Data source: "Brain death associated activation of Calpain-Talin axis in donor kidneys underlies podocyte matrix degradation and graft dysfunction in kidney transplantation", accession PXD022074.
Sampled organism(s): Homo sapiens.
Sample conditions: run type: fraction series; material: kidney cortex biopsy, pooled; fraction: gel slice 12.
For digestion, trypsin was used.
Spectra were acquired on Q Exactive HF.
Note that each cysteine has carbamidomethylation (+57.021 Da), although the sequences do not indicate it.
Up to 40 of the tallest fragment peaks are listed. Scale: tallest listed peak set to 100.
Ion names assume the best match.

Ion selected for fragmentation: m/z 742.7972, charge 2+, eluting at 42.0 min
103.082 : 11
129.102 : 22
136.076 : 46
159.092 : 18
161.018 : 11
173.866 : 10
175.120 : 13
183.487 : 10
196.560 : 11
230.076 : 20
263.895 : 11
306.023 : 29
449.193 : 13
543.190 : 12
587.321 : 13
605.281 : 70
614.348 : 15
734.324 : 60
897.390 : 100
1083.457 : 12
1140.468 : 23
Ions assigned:
imm. Y	136.076
imm. W	159.092
y1	175.120
b2	230.076
y3	449.193
y5	605.281
y6	734.324
y7	897.390
y8	1083.457
y9	1140.468
Possible sequences:
  NDDGWYEGVCNR [almost certain]
Modifications: only the fixed ones; Intensity explained: 71%; Cleavages seen: 8 of 11; Observed mass: 1483.580 Da